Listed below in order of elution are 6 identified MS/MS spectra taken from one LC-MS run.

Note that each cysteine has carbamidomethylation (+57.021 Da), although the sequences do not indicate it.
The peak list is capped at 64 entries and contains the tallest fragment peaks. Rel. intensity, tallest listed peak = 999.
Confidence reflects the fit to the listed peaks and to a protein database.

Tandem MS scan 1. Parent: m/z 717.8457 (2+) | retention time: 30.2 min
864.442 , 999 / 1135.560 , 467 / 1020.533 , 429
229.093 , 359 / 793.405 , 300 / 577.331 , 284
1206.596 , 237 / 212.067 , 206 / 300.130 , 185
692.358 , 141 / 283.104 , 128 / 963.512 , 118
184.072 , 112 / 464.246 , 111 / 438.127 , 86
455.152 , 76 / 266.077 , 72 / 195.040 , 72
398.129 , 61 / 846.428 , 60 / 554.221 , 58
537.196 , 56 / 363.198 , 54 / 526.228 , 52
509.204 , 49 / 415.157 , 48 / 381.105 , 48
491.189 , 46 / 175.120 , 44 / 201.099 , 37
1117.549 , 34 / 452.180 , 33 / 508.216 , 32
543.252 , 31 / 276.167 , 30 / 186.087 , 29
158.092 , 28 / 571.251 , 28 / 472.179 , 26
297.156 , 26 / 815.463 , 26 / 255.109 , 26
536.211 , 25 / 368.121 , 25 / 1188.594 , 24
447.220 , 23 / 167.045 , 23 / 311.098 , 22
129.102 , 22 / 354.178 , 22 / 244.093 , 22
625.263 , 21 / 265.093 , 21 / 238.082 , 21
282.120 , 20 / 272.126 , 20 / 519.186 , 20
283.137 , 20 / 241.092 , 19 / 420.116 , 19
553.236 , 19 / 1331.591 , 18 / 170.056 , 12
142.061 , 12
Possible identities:
1) NNADGVATDITSTR (0.99)
PTMs: none; Molecular formula: C56H95N19O25; Cleavages seen: 12 of 13
Fragment assignments: y1-NH3 = 158.092, y1 = 175.120, int(NA) = 186.087, a2 = 201.099, b2-NH3 = 212.067, b2 = 229.093, int(ADG) = 244.093, int(DGV) = 272.126, y2 = 276.167, b3-H2O = 282.120, b3-NH3 = 283.104, b3 = 300.130, y3 = 363.198, b4-NH3 = 398.129, b4 = 415.157, y4-NH3 = 447.220, b5-NH3 = 455.152, y4 = 464.246, b5 = 472.179, a6 = 543.252, b6-H2O = 553.236, b6-NH3 = 554.221, b6 = 571.251, y5 = 577.331, b7-NH3 = 625.263, y6 = 692.358, y7 = 793.405, y8-H2O = 846.428, y8 = 864.442, y9 = 963.512, y10 = 1020.533, y11-H2O = 1117.549, y11 = 1135.560, y12-H2O = 1188.594, y12 = 1206.596

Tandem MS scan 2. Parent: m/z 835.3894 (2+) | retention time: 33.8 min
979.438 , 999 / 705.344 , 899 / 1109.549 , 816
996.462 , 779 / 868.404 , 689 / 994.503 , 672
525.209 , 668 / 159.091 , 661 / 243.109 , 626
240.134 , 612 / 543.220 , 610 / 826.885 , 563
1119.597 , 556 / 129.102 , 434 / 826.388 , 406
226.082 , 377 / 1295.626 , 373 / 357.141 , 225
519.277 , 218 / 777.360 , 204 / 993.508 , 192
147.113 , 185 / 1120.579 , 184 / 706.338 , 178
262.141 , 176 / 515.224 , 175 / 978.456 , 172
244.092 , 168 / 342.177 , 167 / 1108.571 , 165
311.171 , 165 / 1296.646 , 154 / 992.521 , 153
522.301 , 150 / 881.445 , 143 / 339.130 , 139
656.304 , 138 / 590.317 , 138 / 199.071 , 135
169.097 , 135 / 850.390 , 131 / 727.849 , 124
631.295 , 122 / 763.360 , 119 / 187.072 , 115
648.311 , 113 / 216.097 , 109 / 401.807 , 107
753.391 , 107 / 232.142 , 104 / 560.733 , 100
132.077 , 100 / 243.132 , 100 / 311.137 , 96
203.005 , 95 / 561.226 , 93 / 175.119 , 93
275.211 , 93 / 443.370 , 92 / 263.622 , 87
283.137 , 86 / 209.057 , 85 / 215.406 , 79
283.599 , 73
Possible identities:
1) ESGTWIQYGEEKDK (0.99)
PTMs: none; Molecular formula: C73H108N18O27; Cleavages seen: 9 of 13
Fragment assignments: y1-H2O = 129.102, y1 = 147.113, W immonium = 159.091, int(GE) = 187.072, b2-H2O = 199.071, y2 = 262.141, b4-H2O = 357.141, y4 = 519.277, b5-H2O = 543.220, b5 = 561.226, y5-NH3 = 631.295, y5 = 648.311, b6-H2O = 656.304, y6 = 705.344, prec-H2O 2+ = 826.388, prec-NH3 2+ = 826.885, y7-H2O = 850.390, y7 = 868.404, y8-H2O = 978.456, y8-NH3 = 979.438, y8 = 996.462, y9 = 1109.549, y10 = 1295.626

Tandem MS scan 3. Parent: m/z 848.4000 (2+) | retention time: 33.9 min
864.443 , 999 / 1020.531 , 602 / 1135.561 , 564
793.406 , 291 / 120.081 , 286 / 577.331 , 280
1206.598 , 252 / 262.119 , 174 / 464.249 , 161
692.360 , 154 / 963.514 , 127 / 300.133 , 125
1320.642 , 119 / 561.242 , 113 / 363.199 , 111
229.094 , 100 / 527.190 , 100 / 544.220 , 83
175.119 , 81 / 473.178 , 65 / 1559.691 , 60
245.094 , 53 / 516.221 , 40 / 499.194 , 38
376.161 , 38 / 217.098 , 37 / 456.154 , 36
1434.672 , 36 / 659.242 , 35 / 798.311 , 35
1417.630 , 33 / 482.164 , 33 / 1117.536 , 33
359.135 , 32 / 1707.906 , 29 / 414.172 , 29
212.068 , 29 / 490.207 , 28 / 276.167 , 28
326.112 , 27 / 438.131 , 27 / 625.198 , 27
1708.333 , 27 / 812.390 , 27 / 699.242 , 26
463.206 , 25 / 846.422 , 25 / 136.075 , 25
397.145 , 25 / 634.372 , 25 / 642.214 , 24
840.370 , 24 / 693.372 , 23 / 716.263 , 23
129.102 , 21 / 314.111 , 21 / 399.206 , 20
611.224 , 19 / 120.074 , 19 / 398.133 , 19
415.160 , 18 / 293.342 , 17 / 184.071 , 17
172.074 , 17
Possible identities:
1) FNNNADGVATDITSTR (0.99)
PTMs: none; Molecular formula: C69H110N22O28; Cleavages seen: 14 of 15
Fragment assignments: F immonium = 120.081, y1 = 175.119, int(NN) = 229.094, b2-NH3 = 245.094, b2 = 262.119, y2 = 276.167, int(NNA) = 300.133, b3-NH3 = 359.135, y3 = 363.199, b3 = 376.161, int(NNNA) = 414.172, int(NNAD) = 415.160, y4 = 464.249, b4-NH3 = 473.178, b4 = 490.207, b5-NH3 = 544.220, b5 = 561.242, y5 = 577.331, b6-NH3 = 659.242, y6 = 692.360, b7-NH3 = 716.263, y7 = 793.406, y8 = 864.443, y9 = 963.514, y10 = 1020.531, y11 = 1135.561, y12 = 1206.598, y13 = 1320.642, y14 = 1434.672

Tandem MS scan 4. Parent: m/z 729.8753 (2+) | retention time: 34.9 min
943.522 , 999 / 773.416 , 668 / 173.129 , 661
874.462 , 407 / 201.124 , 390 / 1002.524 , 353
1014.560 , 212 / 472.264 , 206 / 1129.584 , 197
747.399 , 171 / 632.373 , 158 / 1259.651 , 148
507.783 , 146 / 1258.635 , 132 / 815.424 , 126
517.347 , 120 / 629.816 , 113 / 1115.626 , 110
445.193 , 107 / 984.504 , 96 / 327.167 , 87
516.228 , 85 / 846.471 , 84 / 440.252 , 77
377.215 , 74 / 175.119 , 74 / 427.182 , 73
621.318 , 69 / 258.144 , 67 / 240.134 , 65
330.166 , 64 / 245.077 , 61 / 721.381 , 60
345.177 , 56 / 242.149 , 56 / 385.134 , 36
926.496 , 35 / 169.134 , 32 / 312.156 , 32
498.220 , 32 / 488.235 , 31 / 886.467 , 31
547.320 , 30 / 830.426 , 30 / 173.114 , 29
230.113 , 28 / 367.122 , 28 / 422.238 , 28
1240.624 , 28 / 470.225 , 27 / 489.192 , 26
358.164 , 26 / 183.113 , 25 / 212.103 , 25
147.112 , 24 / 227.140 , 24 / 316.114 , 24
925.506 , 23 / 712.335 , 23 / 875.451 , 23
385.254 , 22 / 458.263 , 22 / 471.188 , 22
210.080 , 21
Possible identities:
1) SLEDAPVDDLTRK (0.99)
PTMs: none; Molecular formula: C61H103N17O24; Cleavages seen: 9 of 12
Fragment assignments: y1 = 147.112, a2 = 173.129, b2-H2O = 183.113, b2 = 201.124, int(ED) = 245.077, b3-H2O = 312.156, int(EDA) = 316.114, b3 = 330.166, int(LED) = 358.164, b4-H2O = 427.182, b4 = 445.193, y8 2+ = 472.264, a5 = 488.235, b5-H2O = 498.220, y9 2+ = 507.783, b5 = 516.228, y4 = 517.347, y11 2+ = 629.816, y5 = 632.373, y6 = 747.399, y7 = 846.471, y8-H2O = 925.506, y8-NH3 = 926.496, y8 = 943.522, y9 = 1014.560, y10 = 1129.584, y11-H2O = 1240.624, y11 = 1258.635

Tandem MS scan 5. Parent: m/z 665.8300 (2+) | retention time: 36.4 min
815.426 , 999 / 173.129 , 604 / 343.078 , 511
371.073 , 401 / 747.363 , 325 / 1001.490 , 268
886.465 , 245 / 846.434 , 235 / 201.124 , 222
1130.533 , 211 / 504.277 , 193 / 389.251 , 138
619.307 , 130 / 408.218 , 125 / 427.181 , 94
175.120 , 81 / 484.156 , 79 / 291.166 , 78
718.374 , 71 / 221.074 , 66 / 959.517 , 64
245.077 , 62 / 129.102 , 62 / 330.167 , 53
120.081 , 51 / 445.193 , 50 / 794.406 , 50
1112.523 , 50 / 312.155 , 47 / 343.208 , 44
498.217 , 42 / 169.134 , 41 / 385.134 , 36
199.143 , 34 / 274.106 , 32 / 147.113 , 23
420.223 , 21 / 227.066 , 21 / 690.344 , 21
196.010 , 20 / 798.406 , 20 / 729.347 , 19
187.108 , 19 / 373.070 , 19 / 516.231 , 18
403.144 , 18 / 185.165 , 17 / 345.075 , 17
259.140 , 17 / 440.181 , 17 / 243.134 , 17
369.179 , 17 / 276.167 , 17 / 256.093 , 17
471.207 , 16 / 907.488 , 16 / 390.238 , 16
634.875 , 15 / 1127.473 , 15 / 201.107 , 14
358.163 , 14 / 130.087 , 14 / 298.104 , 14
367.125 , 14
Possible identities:
1) SLEDAPVDDLTR (0.99)
PTMs: none; Molecular formula: C55H91N15O23; Cleavages seen: 10 of 11
Fragment assignments: a2 = 173.129, y1 = 175.120, b2 = 201.124, int(ED-H2O) = 227.066, int(LE) = 243.134, int(ED) = 245.077, y2-NH3 = 259.140, y2 = 276.167, b3-H2O = 312.155, b3 = 330.167, int(LED) = 358.163, y3 = 389.251, y7 2+ = 408.218, b4-H2O = 427.181, b4 = 445.193, b5-H2O = 498.217, y4 = 504.277, b5 = 516.231, y5 = 619.307, y6 = 718.374, y7-NH3 = 798.406, y7 = 815.426, y8 = 886.465, y9 = 1001.490, y10-H2O = 1112.523, y10 = 1130.533

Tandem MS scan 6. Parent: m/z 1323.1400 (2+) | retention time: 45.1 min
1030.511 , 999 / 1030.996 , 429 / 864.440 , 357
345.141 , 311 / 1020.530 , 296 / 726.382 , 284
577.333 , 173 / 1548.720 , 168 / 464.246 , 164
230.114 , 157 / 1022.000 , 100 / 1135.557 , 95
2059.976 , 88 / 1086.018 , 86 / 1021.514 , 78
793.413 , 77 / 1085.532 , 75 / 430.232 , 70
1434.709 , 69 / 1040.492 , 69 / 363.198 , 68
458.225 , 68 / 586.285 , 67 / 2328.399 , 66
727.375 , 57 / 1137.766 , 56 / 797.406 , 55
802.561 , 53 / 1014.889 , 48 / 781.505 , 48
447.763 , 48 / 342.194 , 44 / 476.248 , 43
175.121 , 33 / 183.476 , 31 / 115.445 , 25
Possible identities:
1) TQDIQPGPLFNNNADGVATDITSTR (0.99)
PTMs: none; Molecular formula: C111H177N33O42; Cleavages seen: 14 of 24
Fragment assignments: y1 = 175.121, b2 = 230.114, b3 = 345.141, y3 = 363.198, a4 = 430.232, b4 = 458.225, y4 = 464.246, y5 = 577.333, b5 = 586.285, y7 = 793.413, y8 = 864.440, y10 = 1020.530, y20-H2O 2+ = 1021.514, y20-NH3 2+ = 1022.000, y20 2+ = 1030.511, y21-H2O 2+ = 1085.532, y21-NH3 2+ = 1086.018, y11 = 1135.557, y14 = 1434.709, y15 = 1548.720, y20 = 2059.976

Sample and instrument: The sample was taken from Homo sapiens. Fragmentation technique: HCD.